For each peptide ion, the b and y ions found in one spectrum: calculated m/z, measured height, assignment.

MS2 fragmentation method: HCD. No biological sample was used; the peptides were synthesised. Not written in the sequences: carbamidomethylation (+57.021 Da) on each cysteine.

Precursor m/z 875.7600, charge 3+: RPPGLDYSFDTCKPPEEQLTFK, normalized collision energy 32
(147.113, 14) (y1)
(254.161, 11) (b2)
(294.181, 16) (y2)
(395.229, 10) (y3)
(443.725, 4) (b8 2+)
(496.258, 8) (y8 2+)
(508.313, 4) (y4)
(521.319, 4) (b5)
(544.785, 39) (y9 2+)
(574.772, 6) (b10 2+)
(608.832, 5) (y10 2+)
(625.296, 9) (b11 2+)
(636.346, 33) (b6)
(739.371, 2) (y12 2+)
(765.414, 6) (y6)
(769.359, 2) (b13 2+)
(799.410, 9) (b7)
(817.885, 9) (b14 2+)
(870.419, 12) (y14 2+)
(886.442, 18) (b8)
(894.457, 3) (y7)
(991.509, 26) (y8)
(995.454, 3) (b17 2+)
(1033.510, 11) (b9)
(1059.484, 6) (b18 2+)
(1088.562, 100) (y9)
(1148.537, 35) (b10)
(1166.549, 3) (b20 2+)
(1216.657, 6) (y10)
(1249.585, 16) (b11)
(1376.688, 2) (y11)
(1409.615, 16) (b12)
(1537.710, 11) (b13)

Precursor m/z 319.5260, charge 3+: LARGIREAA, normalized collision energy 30
(161.092, 2) (y2)
(334.222, 7) (b6 2+)
(386.725, 33) (y7 2+)
(398.251, 3) (b4)
(398.743, 12) (b7 2+)
(422.243, 100) (y8 2+)
(434.262, 3) (b8 2+)
(446.236, 3) (y4)
(616.341, 11) (y6)

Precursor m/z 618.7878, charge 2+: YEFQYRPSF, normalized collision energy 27
(166.086, 2) (y1)
(253.118, 2) (y2)
(293.113, 58) (b2)
(350.171, 12) (y3)
(399.201, 1) (y6 2+)
(440.182, 6) (b3)
(472.735, 13) (y7 2+)
(506.272, 14) (y4)
(536.248, 1) (b8 2+)
(568.240, 3) (b4)
(669.336, 46) (y5)
(731.304, 1) (b5)
(797.394, 35) (y6)
(887.405, 15) (b6)
(944.462, 100) (y7)
(1071.489, 1) (b8)
(1073.505, 15) (y8)

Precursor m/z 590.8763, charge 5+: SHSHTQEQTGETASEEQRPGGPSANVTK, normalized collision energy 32
(147.113, 11) (y1)
(225.098, 14) (b2)
(248.160, 21) (y2)
(312.130, 5) (b3)
(339.651, 3) (b6 2+)
(347.229, 4) (y3)
(358.701, 6) (y7 2+)
(404.173, 7) (b7 2+)
(441.857, 3) (b12 3+)
(449.189, 3) (b4)
(461.272, 3) (y4)
(464.248, 5) (y10 2+)
(468.202, 23) (b8 2+)
(518.726, 22) (b9 2+)
(532.309, 2) (y5)
(542.299, 7) (y11 2+)
(547.237, 29) (b10 2+)
(550.237, 8) (b5)
(606.328, 29) (y12 2+)
(611.758, 34) (b11 2+)
(619.341, 5) (y6)
(662.282, 10) (b12 2+)
(670.849, 61) (y13 2+)
(675.295, 3) (b18 3+)
(678.295, 8) (b6)
(697.800, 4) (b13 2+)
(716.394, 4) (y7)
(735.371, 41) (y14 2+)
(778.887, 100) (y15 2+)
(807.338, 13) (b7)
(814.405, 23) (y16 2+)
(864.929, 8) (y17 2+)
(927.489, 12) (y10)
(935.397, 12) (b8)
(1036.444, 5) (b9)

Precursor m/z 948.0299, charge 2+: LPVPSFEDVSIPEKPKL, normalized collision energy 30
(211.144, 90) (b2)
(260.197, 9) (y2)
(310.213, 32) (b3)
(357.250, 65) (y3)
(407.265, 4) (b4)
(485.345, 16) (y4)
(494.297, 2) (b5)
(614.387, 2) (y5)
(641.366, 2) (b6)
(701.385, 3) (y12 2+)
(711.440, 100) (y6)
(744.901, 2) (y13 2+)
(770.408, 4) (b7)
(793.427, 81) (y14 2+)
(818.435, 1) (b15 2+)
(824.524, 8) (y7)
(842.961, 8) (y15 2+)
(882.483, 4) (b16 2+)
(885.435, 6) (b8)
(891.488, 9) (y16 2+)
(911.556, 19) (y8)
(984.504, 4) (b9)
(1010.624, 12) (y9)
(1071.536, 6) (b10)
(1125.651, 8) (y10)
(1184.620, 9) (b11)
(1254.694, 7) (y11)
(1401.762, 5) (y12)
(1410.715, 1) (b13)
(1488.794, 7) (y13)
(1538.810, 2) (b14)
(1585.847, 44) (y14)
(1684.916, 4) (y15)

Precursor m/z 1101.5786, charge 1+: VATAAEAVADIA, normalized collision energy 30
(171.113, 6) (b2)
(272.160, 6) (b3)
(343.198, 19) (b4)
(414.235, 25) (b5)
(543.277, 53) (b6)
(614.314, 100) (b7)
(713.383, 39) (b8)
(784.420, 12) (b9)
(899.447, 19) (b10)
(1012.531, 4) (b11)

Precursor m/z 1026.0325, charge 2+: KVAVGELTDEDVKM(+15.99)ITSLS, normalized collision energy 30
(219.134, 16) (y2)
(228.171, 35) (b2)
(299.208, 47) (b3)
(398.276, 92) (b4)
(407.214, 18) (y4)
(455.298, 16) (b5)
(584.340, 61) (b6)
(697.424, 67) (b7)
(766.387, 39) (b14 2+)
(795.428, 35) (y7)
(798.472, 43) (b8)
(822.929, 78) (b15 2+)
(873.453, 59) (b16 2+)
(894.496, 18) (y8)
(913.499, 61) (b9)
(916.969, 55) (b17 2+)
(973.511, 100) (b18 2+)
(1042.542, 20) (b10)
(1157.568, 98) (b11)
(1256.637, 98) (b12)
(1384.732, 33) (b13)

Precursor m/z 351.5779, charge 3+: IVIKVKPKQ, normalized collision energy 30
(147.076, 39) (y1)
(213.160, 29) (b2)
(275.171, 10) (y2)
(341.255, 17) (b6 2+)
(364.245, 74) (y6 2+)
(372.224, 100) (y3)
(420.787, 57) (y7 2+)
(470.321, 38) (y8 2+)
(500.319, 33) (y4)
(599.388, 79) (y5)
(727.482, 84) (y6)
(840.567, 6) (y7)

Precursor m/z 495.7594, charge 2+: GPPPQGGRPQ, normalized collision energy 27
(147.076, 9) (y1)
(155.081, 60) (b2)
(244.129, 5) (y2)
(252.134, 22) (b3)
(370.196, 7) (y7 2+)
(418.722, 100) (y8 2+)
(457.252, 4) (y4)
(467.249, 12) (y9 2+)
(477.246, 3) (b5)
(514.273, 9) (y5)
(642.332, 5) (y6)
(739.385, 54) (y7)
(836.437, 94) (y8)

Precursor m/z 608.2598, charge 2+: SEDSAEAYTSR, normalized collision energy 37
(175.119, 21) (y1)
(217.082, 80) (b2)
(262.151, 11) (y2)
(332.109, 27) (b3)
(363.199, 22) (y3)
(419.141, 5) (b4)
(490.178, 3) (b5)
(526.262, 39) (y4)
(597.299, 88) (y5)
(726.342, 89) (y6)
(797.379, 56) (y7)
(884.411, 69) (y8)
(999.438, 100) (y9)
(1128.480, 2) (y10)